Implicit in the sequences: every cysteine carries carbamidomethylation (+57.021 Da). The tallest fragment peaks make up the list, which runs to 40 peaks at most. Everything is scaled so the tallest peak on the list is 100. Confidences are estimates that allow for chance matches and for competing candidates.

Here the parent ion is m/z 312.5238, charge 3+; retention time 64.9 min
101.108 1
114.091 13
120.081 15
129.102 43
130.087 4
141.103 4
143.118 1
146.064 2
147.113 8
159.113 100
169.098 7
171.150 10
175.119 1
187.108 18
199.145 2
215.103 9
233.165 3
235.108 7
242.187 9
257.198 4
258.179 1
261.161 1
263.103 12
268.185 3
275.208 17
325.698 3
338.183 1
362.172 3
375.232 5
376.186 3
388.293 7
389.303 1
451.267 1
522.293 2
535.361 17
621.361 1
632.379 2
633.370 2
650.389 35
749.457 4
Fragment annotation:
* 147.11 = y_1 +K
* 275.21 = y_2 +K
* 388.29 = y_3 +L
* 535.36 = y_4 +F
* 268.19 = y_4++
* 650.39 = y_5 +D
* 325.70 = y_5++
* 749.46 = y_6 +V
* 375.23 = y_6++
* 187.11 = b_2 +SV
* 129.10 = y_1-H2O
* 130.09 = y_1-NH3
* 257.20 = y_2-H2O
* 632.38 = y_5-H2O
* 169.10 = b_2-H2O
* 159.11 = a_2
* 258.18 = a_3
* 171.15 = int VV-CO
* 199.15 = int VV
* 215.10 = int VD
* 233.17 = int FL-CO
* 235.11 = int DF-CO
* 242.19 = int LK
* 261.16 = int FL
* 263.10 = int DF
* 362.17 = int VDF
* 376.19 = int DFL
* 101.11 = imm. K
* 120.08 = imm. F
Match: SVVDFLKK
Estimated confidence: confident
Modified residues: none
Chemical formula: C44H74N10O12
Calculated mass: 934.5488 Da
Bond coverage: 6 of 7
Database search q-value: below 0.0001

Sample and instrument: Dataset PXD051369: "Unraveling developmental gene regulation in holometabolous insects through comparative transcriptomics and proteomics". The sample is from Bombyx mori. The enzyme used for digestion was trypsin. Data were collected with HCD fragmentation on Orbitrap Exploris 480.